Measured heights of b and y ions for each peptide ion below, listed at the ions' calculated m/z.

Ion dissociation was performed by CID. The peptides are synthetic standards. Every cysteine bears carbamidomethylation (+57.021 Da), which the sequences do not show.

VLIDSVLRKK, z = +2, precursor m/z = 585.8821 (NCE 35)
213.160=4399 b(2)
275.208=1000 y(2)
326.244=600 b(3)
365.750=1400 y(6)^2
423.264=1600 y(7)^2
431.309=2000 y(3)
441.271=3000 b(4)
479.806=10000 y(8)^2
512.829=400 b(9)^2
528.303=600 b(5)
536.348=4800 y(9)^2
544.393=3000 y(4)
627.371=600 b(6)
643.461=1600 y(5)
730.493=8999 y(6)
740.455=400 b(7)
845.520=6401 y(7)
896.556=3201 b(8)
958.604=4800 y(8)
1024.651=5801 b(9)

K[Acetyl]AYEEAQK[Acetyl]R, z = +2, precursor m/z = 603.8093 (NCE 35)
175.119=400 y(1)
242.150=2600 b(2)
267.632=200 b(4)^2
345.224=2700 y(2)
405.213=5400 b(3)
431.701=500 b(7)^2
473.283=3101 y(3)
483.238=600 y(7)^2
516.753=800 b(8)^2
534.256=2300 b(4)
544.320=5298 y(4)
663.298=1600 b(5)
673.363=4600 y(5)
734.336=1300 b(6)
802.405=5898 y(6)
862.394=1400 b(7)
965.469=10000 y(7)
1032.500=1500 b(8)
1036.506=900 y(8)

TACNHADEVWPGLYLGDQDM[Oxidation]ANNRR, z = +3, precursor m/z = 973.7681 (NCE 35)
389.193=2610 y(6)^2
510.736=3914 y(8)^2
584.225=1740 b(5)
653.302=870 y(11)^2
655.262=2174 b(6)
734.833=1305 y(12)^2
770.289=2174 b(7)
777.378=870 y(6)
807.854=870 b(14)^2
819.886=1305 y(14)^2
868.413=8696 y(15)^2
892.405=435 y(7)
899.331=3044 b(8)
950.420=435 b(17)^2
961.452=5220 y(16)^2
998.400=2174 b(9)
1010.987=3914 y(17)^2
1020.464=870 y(8)
1075.508=4348 y(18)^2
1133.021=9131 y(19)^2
1145.481=870 b(20)^2
1168.540=10000 y(20)^2
1184.479=3044 b(10)
1237.069=3479 y(21)^2
1238.021=2174 b(22)^2
1294.091=1740 y(22)^2
1295.042=1305 b(23)^2
1374.106=435 y(23)^2
1899.833=1305 b(17)

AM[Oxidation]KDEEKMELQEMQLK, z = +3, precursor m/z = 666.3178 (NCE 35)
219.080=444 b(2)
260.197=667 y(2)
347.175=444 b(3)
388.255=444 y(3)
424.695=444 b(7)^2
445.244=444 y(7)^2
462.202=667 b(4)
490.215=1111 b(8)^2
519.296=1777 y(4)
554.736=1555 b(9)^2
575.286=889 y(9)^2
591.244=889 b(5)
611.278=1777 b(10)^2
639.333=4221 y(10)^2
648.339=7334 y(5)
675.307=222 b(11)^2
703.855=1777 y(11)^2
720.287=1333 b(6)
739.829=667 b(12)^2
768.376=2444 y(12)^2
776.397=3999 y(6)
805.349=667 b(13)^2
825.889=7554 y(13)^2
848.382=1333 b(7)
869.378=1555 b(14)^2
889.481=10000 y(7)
925.920=889 b(15)^2
1018.524=2666 y(8)
1108.465=222 b(9)
1149.564=1111 y(9)
1221.549=222 b(10)

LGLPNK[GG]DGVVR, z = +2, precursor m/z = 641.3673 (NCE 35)
274.187=100 y(2)
430.277=600 y(4)
499.773=10000 y(8)^2
545.304=400 y(5)
556.315=2000 y(9)^2
584.825=1200 y(10)^2
737.430=100 b(6)
787.442=300 y(6)
852.457=300 b(7)
901.485=200 y(7)
998.538=1200 y(8)
1008.547=100 b(9)
1107.616=200 b(10)

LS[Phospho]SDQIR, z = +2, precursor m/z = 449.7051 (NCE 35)
175.119=3101 y(1)
281.090=4399 b(2)
288.203=2500 y(2)
309.664=1000 y(5)^2
368.122=200 b(3)
393.163=2100 y(6)^2
416.262=4099 y(3)
483.149=1500 b(4)
531.289=1801 y(4)
611.207=1100 b(5)
618.321=10000 y(5)
724.291=800 b(6)
785.319=3501 y(6)

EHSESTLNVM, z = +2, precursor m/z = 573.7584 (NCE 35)
249.127=800 y(2)
267.109=100 b(2)
363.170=400 y(3)
449.699=1700 b(8)^2
476.254=800 y(4)
483.183=200 b(4)
499.233=10000 b(9)^2
509.237=100 y(9)^2
664.333=100 y(6)
671.263=200 b(6)
784.347=1100 b(7)
880.408=400 y(8)
898.390=2600 b(8)
997.458=2500 b(9)

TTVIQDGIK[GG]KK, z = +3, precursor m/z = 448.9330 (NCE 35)
203.103=1300 b(2)
302.171=100 b(3)
344.229=700 y(5)^2
401.743=200 y(6)^2
415.255=300 b(4)
465.772=400 y(7)^2
522.314=4399 y(8)^2
571.848=10000 y(9)^2
622.372=1700 y(10)^2

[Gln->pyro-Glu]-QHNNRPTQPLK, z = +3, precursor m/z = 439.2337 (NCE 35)
130.602=400 y(2)^2
147.113=900 y(1)
249.098=2600 b(2)
260.197=100 y(2)
293.682=200 y(5)^2
317.146=1200 b(5)^2
342.208=200 y(6)^2
357.250=600 y(3)
363.141=800 b(3)
416.196=200 b(7)^2
420.259=900 y(7)^2
477.184=2900 b(4)
480.226=4500 b(8)^2
528.752=1400 b(9)^2
534.301=10000 y(9)^2
585.294=1200 b(10)^2
586.356=300 y(5)
633.285=400 b(5)
683.409=600 y(6)
959.444=1000 b(8)

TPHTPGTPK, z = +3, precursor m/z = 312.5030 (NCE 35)
147.113=100 y(1)
199.108=100 b(2)
219.111=2100 b(4)^2
244.166=700 y(2)
250.147=2800 y(5)^2
267.637=200 b(5)^2
296.148=300 b(6)^2
300.671=10000 y(6)^2
336.167=1100 b(3)
345.213=200 y(3)
346.672=200 b(7)^2
369.201=400 y(7)^2
395.198=500 b(8)^2
402.235=300 y(4)
417.727=5601 y(8)^2
437.214=600 b(4)
499.287=1700 y(5)

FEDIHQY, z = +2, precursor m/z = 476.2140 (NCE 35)
182.081=700 y(1)
277.118=4199 b(2)
310.140=400 y(2)
385.677=800 b(6)^2
392.145=1400 b(3)
447.199=1600 y(3)
505.229=300 b(4)
560.283=1000 y(4)
642.288=700 b(5)
675.310=10000 y(5)
770.347=800 b(6)
804.352=1100 y(6)

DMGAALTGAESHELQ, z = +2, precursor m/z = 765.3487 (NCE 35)
260.160=900 y(2)
304.096=400 b(3)
375.133=600 b(4)
389.203=300 y(3)
446.170=1100 b(5)
486.225=500 y(9)^2
526.262=700 y(4)
542.767=400 y(10)^2
559.254=3101 b(6)
571.251=600 b(12)^2
613.294=1801 y(5)
613.804=700 y(12)^2
635.772=2900 b(13)^2
642.315=2600 y(13)^2
660.302=3101 b(7)
692.314=7500 b(14)^2
707.835=3301 y(14)^2
717.324=1500 b(8)
742.337=4800 y(6)
788.361=1000 b(9)
813.374=1000 y(7)
870.395=5098 y(8)
917.403=1700 b(10)
971.443=7002 y(9)
1004.435=500 b(11)
1084.527=3101 y(10)
1141.494=1000 b(12)
1155.564=1899 y(11)
1226.601=100 y(12)
1270.537=2200 b(13)
1283.623=300 y(13)
1383.621=10000 b(14)

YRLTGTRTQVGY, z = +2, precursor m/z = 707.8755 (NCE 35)
239.103=300 y(2)
320.172=900 b(2)
338.171=200 y(3)
424.741=500 b(7)^2
433.256=500 b(3)
466.230=700 y(4)
475.264=500 b(8)^2
491.751=200 y(9)^2
534.303=300 b(4)
539.294=800 b(9)^2
548.293=100 y(10)^2
567.277=200 y(5)
588.828=400 b(10)^2
591.325=300 b(5)
617.339=2800 b(11)^2
626.344=10000 y(11)^2
692.373=400 b(6)
723.378=300 y(6)
824.426=300 y(7)
848.474=300 b(7)
881.448=1300 y(8)
982.495=1801 y(9)
1077.580=200 b(9)
1095.579=3899 y(10)
1233.670=300 b(11)

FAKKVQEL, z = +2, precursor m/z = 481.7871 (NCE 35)
219.113=4055 b(2)
261.145=811 y(2)
347.208=1081 b(3)
351.719=1216 b(6)^2
372.734=6216 y(6)^2
389.203=1216 y(3)
408.253=7432 y(7)^2
416.240=4595 b(7)^2
475.303=811 b(4)
488.271=270 y(4)
574.371=3242 b(5)
616.366=5674 y(5)
702.430=4866 b(6)
744.461=10000 y(6)
815.499=2162 y(7)
831.472=1081 b(7)